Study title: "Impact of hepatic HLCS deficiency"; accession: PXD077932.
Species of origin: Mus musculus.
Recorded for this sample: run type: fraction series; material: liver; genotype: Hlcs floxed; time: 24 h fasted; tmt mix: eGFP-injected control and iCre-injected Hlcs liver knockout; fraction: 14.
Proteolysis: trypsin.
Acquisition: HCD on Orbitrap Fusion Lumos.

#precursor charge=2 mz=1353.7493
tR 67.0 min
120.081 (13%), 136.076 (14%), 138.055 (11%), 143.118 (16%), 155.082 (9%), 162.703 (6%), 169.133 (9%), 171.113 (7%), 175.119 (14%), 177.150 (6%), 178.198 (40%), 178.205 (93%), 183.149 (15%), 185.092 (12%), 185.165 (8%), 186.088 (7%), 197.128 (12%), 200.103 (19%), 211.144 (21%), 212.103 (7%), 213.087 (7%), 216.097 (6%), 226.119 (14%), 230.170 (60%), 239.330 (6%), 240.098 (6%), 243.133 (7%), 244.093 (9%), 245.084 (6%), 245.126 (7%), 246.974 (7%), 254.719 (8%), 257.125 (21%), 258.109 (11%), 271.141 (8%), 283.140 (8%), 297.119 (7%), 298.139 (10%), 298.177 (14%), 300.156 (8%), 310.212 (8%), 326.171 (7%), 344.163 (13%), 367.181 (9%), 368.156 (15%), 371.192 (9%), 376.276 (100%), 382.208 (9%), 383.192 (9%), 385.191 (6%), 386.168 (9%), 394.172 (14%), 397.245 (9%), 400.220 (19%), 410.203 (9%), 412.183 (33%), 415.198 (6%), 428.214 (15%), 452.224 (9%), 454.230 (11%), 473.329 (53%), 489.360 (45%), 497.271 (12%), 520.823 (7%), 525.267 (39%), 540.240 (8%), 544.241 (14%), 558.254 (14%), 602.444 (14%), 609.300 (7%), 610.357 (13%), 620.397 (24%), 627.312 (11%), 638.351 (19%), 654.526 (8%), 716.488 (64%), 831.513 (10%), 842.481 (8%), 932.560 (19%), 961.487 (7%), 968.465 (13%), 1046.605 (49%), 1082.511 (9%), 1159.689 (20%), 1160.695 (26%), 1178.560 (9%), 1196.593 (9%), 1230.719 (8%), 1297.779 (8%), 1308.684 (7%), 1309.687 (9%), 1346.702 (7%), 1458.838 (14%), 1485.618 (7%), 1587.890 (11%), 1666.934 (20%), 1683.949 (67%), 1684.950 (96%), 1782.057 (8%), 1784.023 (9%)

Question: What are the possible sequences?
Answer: GIEGAQASPLVPGAGEIINTDNIIK(tmt)
Posterior probability: 99%
Alternative assignments: none in contention

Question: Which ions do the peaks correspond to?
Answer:
| m/z | ion |
|---|---|
| 376.276 | y1 |
| 489.360 | y2 |
| 602.444 | y3 |
| 716.488 | y4 |
| 831.513 | y5 |
| 932.560 | y6 |
| 1046.605 | y7 |
| 1159.689 | y8 |
| 1458.838 | y11 |
| 1683.949 | y14 |
| 842.481 | y14++ |
| 171.113 | b2 |
| 300.156 | b3 |
| 428.214 | b5 |
| 627.312 | b7 |
| 1666.934 | y14-NH3 |
| 410.203 | b5-H2O |
| 609.300 | b7-H2O |
| 143.118 | a2 |
| 400.220 | a5 |
| 186.088 | internal GAG |
| 226.119 | internal PGA |
| 240.098 | internal EGA-H2O |
| 257.125 | internal GAQ |
| 258.109 | internal EGA |
| 271.141 | internal AQA |
| 283.140 | internal PGAG |
| 298.177 | internal SPL |
| 310.212 | internal PLV |
| 371.192 | internal IEGA |
| 386.168 | internal EGAQ |
| 397.245 | internal SPLV |
| 412.183 | internal PGAGE |
| 525.267 | internal PGAGEI |
| 230.170 | cleaved tag |
| 1160.695 | y8 13C |
| 1684.950 | y14 13C |

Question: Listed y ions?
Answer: y1, y2, y3, y4, y5, y6, y7, y8, y11 and y14.

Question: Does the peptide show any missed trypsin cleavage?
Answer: Count: 0.

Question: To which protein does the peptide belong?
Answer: ATP-binding cassette sub-family D member 3 (Abcd3, P55096), residues 417 to 441.

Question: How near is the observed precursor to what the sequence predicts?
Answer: Calculated m/z: 1353.7474; error: +1.4 ppm.